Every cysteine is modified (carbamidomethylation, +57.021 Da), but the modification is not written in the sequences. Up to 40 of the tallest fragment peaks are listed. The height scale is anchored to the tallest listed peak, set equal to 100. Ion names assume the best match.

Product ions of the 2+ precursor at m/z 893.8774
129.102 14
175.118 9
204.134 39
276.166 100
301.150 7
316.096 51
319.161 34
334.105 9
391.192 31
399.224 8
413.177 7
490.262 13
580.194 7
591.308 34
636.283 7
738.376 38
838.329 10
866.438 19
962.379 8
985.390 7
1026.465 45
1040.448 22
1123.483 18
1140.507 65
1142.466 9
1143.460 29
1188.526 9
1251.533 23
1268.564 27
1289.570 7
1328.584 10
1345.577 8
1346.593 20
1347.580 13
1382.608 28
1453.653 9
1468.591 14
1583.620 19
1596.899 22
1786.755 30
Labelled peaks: 175.118 is y(1) +R | 276.166 is y(2) +T | 391.192 is y(3) +D | 490.262 is y(4) +V | 591.308 is y(5) +T | 738.376 is y(6) +F | 866.438 is y(7) +Q | 1026.465 is y(8) +C | 1140.507 is y(9) +N | 1268.564 is y(10) +Q | 1382.608 is y(11) +N | 1453.653 is y(12) +A | 334.105 is b(3) +EGM(ox) | 1123.483 is y(9)-17 | 1251.533 is y(10)-17 | 316.096 is b(3)-18 | 1786.755 is parent
Leading candidate: EGM(ox)ANQNCQFTVDTR (confident, 99%)
Modified residues: oxidation on M3
Elemental formula: C70H111N23O28S2
Error: -0.4 ppm
Matched intensity: 63%
Observed mass: 1785.740 Da

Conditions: The sample was prepared from Schistosoma mansoni. Recorded for this sample: material: esophageal fragment of adult worm; time: adult, 45 days after mouse infection. Digestion protease: trypsin. What were the spectra measured on? Q Exactive HF.